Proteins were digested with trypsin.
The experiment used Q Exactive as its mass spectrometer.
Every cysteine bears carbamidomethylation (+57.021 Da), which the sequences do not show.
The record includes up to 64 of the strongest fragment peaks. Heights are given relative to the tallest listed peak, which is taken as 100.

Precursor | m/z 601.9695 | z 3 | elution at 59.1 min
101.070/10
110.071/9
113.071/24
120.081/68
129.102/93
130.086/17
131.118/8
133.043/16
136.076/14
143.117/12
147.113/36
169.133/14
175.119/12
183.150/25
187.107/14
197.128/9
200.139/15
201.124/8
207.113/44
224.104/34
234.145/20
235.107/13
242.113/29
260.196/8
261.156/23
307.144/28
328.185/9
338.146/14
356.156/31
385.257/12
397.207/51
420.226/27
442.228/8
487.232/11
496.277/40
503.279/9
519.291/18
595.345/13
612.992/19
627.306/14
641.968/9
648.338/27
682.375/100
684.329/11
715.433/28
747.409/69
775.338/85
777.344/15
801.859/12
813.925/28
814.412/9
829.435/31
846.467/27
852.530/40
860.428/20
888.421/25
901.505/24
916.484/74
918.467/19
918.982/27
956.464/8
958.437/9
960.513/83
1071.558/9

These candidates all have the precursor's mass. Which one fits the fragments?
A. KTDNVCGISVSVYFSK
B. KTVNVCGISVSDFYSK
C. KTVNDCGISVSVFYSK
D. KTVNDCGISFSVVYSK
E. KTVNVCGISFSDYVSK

KTVNDCGISFSVVYSK, choice D. Matched b and y ion counts: 6 for A, 3 for B, 7 for C, 9 for D and 3 for E.

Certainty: very strong
Fragment assignments:
147.113,y1
234.145,y2
397.207,y3
496.277,y4
595.345,y5
682.375,y6
916.484,y8
775.338,b7
888.421,b8
129.102,y1-18
130.086,y1-17
958.437,b9-17
860.428,a8
120.081,immonium F
133.043,immonium C(cam)
136.076,immonium Y